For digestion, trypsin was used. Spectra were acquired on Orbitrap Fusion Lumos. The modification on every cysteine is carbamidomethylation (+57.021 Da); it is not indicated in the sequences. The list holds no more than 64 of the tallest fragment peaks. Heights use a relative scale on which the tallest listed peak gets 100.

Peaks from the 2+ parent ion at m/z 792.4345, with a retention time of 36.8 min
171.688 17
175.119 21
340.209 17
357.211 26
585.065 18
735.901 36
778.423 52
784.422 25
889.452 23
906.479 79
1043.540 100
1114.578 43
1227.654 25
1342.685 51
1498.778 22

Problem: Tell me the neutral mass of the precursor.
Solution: The neutral mass is 1582.854 Da, from (m/z − 1.00728) × 2.

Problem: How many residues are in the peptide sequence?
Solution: The peptide has 13 residues.

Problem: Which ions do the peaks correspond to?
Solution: y8 (1043.54), y7 (906.48), y6 (778.42), y11 (1342.69), y9 (1114.58), y12++ (735.90), b3 (357.21), y10 (1227.65), y7-NH3 (889.45), y1 (175.12)

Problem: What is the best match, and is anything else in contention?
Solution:
* IKDLAHQFTQVQR - firm